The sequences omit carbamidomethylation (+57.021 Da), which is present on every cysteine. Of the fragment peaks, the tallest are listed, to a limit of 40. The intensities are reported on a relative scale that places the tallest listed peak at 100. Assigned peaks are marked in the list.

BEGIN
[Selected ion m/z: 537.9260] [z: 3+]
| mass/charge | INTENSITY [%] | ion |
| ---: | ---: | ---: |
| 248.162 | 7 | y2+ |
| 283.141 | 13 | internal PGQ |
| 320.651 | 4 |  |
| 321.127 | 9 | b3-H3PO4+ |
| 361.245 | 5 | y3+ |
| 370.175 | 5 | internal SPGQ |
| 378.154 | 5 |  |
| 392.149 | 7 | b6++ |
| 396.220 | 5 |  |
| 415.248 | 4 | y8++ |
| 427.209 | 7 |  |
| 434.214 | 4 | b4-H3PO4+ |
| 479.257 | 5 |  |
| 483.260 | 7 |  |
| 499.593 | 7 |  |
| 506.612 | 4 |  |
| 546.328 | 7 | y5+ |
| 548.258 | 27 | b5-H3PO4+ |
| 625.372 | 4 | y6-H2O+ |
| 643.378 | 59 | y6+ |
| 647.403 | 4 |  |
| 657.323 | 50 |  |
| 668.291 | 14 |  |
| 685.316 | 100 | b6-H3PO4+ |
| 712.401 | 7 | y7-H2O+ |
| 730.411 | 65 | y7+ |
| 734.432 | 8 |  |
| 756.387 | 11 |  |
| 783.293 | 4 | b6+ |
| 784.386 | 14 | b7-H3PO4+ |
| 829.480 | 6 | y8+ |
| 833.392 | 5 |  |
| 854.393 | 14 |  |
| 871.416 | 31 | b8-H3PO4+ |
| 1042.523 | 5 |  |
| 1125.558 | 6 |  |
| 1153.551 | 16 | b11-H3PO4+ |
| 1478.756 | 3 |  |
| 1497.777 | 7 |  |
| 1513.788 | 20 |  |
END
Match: S[+79.9663]NHLNHVSPGQLTK, probability 99%
Calculated monoisotopic mass: 1610.7566 Da
Error: -0.3 ppm
Bonds covered: 6 of 13
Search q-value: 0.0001
Organism: Homo sapiens
Precursor neutral mass: 1610.756 Da

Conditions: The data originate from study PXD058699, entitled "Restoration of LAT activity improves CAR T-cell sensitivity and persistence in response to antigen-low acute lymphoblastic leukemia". Sample organism: Homo sapiens. Protein cleavage by trypsin. Instrument of acquisition: Q Exactive HF-X. Fragments with a clear isotope pattern were recalculated as singly charged ions.